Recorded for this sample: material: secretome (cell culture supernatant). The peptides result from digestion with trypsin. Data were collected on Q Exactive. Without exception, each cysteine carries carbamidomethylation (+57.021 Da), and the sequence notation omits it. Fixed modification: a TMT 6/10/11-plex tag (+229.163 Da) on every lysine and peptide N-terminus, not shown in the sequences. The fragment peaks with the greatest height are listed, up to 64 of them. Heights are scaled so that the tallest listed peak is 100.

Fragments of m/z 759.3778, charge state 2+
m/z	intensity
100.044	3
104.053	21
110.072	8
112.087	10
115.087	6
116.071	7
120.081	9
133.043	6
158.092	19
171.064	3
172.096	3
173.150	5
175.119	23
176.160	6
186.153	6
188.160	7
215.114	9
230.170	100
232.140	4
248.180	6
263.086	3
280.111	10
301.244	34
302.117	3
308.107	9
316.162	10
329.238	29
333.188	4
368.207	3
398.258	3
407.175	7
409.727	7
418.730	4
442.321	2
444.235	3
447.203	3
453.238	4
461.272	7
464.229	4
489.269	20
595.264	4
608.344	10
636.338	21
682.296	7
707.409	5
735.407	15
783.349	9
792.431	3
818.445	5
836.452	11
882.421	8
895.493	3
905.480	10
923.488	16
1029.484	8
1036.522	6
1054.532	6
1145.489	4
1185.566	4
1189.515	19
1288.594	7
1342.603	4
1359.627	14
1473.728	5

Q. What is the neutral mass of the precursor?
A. 1516.741 Da; that is (m/z − 1.00728) times 2.

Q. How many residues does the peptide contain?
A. The peptide has 11 residues.

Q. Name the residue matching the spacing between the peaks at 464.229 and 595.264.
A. Here the gap is 131.035, a match for methionine (M) with its residue mass of 131.040.

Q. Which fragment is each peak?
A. y1 +R (175.119) | y2 +G (232.140) | y3 +T (333.188) | y4 +M (464.229) | y5 +M (595.264) | y6 +S (682.296) | y7 +T (783.349) | y8 +V (882.421) | y9 +F (1029.484) | y10 +C (1189.515) | b1 +V (329.238) | b2 +C (489.269) | b3 +F (636.338) | b4 +V (735.407) | b5 +T (836.452) | b6 +S (923.488) | b7 +M (1054.532) | b8 +M (1185.566) | y1-NH3 (158.092) | y2-NH3 (215.114) | y3-NH3 (316.162) | y4-NH3 (447.203) | b5-H2O (818.445) | b6-H2O (905.480) | b7-H2O (1036.522) | a1 (301.244) | a2 (461.272) | a3 (608.344) | a4 (707.409) | a6 (895.493) | int(MM) (263.086) | int(CF-CO) (280.111) | int(CF) (308.107) | int(CFV) (407.175) | imm M (104.053) | imm R-NH3 (112.087) | imm F (120.081) | imm C(cam) (133.043) | tag ion (230.170)

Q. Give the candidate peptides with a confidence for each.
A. VCFVTSMMTGR, near certain